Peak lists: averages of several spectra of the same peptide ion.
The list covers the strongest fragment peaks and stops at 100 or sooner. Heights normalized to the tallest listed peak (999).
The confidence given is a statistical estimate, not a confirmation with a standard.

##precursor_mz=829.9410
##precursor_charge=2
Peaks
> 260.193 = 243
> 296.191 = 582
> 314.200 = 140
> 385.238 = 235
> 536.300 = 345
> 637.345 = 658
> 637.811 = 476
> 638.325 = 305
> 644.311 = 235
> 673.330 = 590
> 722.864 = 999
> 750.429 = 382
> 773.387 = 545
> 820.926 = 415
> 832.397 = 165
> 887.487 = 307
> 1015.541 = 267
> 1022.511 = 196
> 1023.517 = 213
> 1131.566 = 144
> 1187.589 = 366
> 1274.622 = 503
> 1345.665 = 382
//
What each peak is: y2 260.19, y4 536.30, y5 637.35, y6 750.43, y7 887.49, y8 1015.54, y10 1187.59, y11 1274.62, y11 2+ 637.81, y12 1345.67, y12 2+ 673.33, y13 2+ 722.86, y14 2+ 773.39, b3 314.20, b4 385.24, b7 644.31, b10 1022.51, b3-H2O 296.19, prec-H2O 2+ 820.93, b10 isotope 1023.52
Hits:
1. LTVASGDQHLTFELK [99%]
Elemental formula: C74H119N19O24 | Order not shown by the fragments: G6-D7, F12-E13, L14-K15

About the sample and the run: Source organism: Zea mays. Fragment ions were generated by CID.